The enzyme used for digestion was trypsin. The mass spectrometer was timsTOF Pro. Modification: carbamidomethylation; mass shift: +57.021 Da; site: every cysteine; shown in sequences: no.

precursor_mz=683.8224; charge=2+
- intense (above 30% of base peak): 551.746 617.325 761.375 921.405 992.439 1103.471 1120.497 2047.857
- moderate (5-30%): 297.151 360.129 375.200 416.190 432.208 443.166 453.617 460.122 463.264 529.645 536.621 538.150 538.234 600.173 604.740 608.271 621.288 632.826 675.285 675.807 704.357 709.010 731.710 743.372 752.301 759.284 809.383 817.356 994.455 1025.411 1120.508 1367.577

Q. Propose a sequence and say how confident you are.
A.
  VFQACGSPAQSSK - almost certain

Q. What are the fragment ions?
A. internal QAC = 360.129, b3 = 375.200, y4-17 = 432.208, y11-18^2 = 551.746, y6 = 617.325, y7 = 704.357, y8-18 = 743.372, y8 = 761.375, y9 = 921.405, y10 = 992.439, y11-17 = 1103.471, y11 = 1120.508

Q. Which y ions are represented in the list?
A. y6, y7, y8, y9, y10 and y11.